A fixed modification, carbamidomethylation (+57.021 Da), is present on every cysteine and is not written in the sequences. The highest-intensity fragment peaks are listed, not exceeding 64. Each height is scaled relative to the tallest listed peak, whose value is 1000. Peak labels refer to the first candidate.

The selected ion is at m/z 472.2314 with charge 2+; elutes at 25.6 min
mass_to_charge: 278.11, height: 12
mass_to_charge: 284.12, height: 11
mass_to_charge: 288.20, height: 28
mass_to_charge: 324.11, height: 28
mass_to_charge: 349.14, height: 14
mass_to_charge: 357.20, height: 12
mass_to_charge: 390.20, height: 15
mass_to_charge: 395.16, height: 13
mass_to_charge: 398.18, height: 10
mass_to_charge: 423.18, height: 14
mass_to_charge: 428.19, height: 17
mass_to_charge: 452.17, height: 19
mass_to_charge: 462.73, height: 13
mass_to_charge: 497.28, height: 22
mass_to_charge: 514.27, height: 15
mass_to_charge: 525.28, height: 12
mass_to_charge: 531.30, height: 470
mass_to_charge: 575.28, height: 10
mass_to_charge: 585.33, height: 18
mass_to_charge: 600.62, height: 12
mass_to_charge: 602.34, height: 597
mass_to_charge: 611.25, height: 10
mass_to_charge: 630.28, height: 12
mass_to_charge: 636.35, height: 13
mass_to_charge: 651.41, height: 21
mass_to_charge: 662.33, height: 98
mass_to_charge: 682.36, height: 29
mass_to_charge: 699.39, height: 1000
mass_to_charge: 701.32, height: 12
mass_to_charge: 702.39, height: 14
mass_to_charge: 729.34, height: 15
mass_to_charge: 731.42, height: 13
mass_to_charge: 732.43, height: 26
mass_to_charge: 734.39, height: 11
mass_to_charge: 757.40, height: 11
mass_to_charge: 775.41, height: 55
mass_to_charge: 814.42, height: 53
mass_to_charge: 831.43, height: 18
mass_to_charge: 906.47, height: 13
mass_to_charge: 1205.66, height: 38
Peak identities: 699.39 = y6, 602.34 = y5, 531.30 = y4, 814.42 = y7, 682.36 = y6-NH3, 288.20 = y2, 324.11 = b3-H2O, 452.17 = b5-H2O, 514.27 = y4-NH3, 395.16 = b4-H2O, 525.28 = internal PAGWL
Potential peptides:
  EDPAGWLR [high, 99%]
PTMs: none
Intensity explained: 80%
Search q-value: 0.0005
Protein: Vacuolar protein sorting-associated protein (PDIGIT_LOCUS3501, A0A9W4U7I2)
Residues: 335-342
Taxon: Periconia digitata
Precursor neutral mass: 942.448 Da

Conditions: The origin of the sample is Periconia digitata. Sample conditions: strain: Y3 (CNCM I-4278); material: mycelium. The proteins underwent trypsin digestion. Acquired on timsTOF Pro.